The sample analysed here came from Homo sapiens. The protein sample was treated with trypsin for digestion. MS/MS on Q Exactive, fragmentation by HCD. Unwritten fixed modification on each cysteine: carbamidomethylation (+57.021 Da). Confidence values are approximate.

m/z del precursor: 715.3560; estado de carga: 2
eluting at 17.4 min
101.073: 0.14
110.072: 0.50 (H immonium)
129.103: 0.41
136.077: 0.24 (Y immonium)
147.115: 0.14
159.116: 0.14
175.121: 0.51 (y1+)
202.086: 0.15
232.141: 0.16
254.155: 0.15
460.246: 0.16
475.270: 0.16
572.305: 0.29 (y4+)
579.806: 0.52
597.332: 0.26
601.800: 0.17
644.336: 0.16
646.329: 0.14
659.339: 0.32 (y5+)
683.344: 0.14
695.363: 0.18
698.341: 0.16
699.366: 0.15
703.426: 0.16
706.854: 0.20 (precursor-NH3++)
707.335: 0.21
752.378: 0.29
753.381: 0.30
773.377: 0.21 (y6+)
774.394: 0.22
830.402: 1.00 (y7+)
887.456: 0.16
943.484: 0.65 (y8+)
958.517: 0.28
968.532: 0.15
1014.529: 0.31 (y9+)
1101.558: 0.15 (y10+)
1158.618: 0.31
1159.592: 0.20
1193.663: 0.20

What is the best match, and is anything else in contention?
VDNSALGNSPYHR
Estimated confidence: very strong

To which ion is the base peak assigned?
Ion y7+ is the peak at m/z 830.402: the last 7 residues (GNSPYHR), charge 1+.

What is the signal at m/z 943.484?
m/z 943.484 is due to y8+, that is, the last 8 residues (LGNSPYHR), charge 1+.

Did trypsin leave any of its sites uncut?
Missed sites: 0.

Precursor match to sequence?
Theoretical m/z 715.3446; mass error +16.0 ppm.